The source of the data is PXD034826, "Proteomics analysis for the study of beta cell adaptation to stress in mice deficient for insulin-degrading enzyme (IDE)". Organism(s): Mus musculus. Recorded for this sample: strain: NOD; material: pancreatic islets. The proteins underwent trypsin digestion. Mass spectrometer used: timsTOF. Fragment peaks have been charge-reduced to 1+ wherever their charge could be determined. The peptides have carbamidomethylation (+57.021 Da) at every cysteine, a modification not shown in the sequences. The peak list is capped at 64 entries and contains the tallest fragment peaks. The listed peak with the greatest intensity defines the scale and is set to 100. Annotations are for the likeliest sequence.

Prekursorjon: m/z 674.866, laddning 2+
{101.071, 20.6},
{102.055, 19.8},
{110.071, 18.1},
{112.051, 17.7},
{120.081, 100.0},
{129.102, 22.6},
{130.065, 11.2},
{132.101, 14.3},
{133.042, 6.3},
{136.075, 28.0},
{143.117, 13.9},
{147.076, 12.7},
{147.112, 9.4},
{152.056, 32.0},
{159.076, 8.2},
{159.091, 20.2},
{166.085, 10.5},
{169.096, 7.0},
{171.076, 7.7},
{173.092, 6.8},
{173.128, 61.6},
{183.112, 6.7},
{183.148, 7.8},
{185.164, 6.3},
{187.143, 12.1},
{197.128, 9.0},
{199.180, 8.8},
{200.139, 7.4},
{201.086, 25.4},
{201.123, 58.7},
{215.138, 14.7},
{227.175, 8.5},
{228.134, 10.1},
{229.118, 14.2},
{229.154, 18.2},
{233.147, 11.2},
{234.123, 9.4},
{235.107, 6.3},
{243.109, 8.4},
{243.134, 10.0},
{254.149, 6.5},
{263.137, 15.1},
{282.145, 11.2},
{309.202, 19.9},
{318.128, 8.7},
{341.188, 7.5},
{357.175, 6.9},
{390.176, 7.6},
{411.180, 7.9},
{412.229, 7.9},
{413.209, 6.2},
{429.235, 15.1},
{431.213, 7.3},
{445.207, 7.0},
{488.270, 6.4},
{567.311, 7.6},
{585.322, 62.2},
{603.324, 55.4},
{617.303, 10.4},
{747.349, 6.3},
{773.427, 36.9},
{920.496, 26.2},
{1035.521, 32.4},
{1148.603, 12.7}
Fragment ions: 773.427 (y6); 920.496 (y7 +F); 1035.521 (y8 +D); 1148.603 (y9 +L); 201.123 (b2 +LS); 429.235 (b4 +LD); 183.112 (b2-H2O); 173.128 (a2); 120.081 (imm F)
Candidate peptides:
- LSLDFLDDVRR (85%)
Elemental formula: C59H97N17O19; Monoisotopic mass: 1347.7147 Da; Explained intensity: 32%; Bond coverage: 4 of 10; Source protein: Signal peptidase complex catalytic subunit SEC11A (Sec11a, Q9R0P6); Location: 2-12; Species: Mus musculus; Observed mass: 1347.717 Da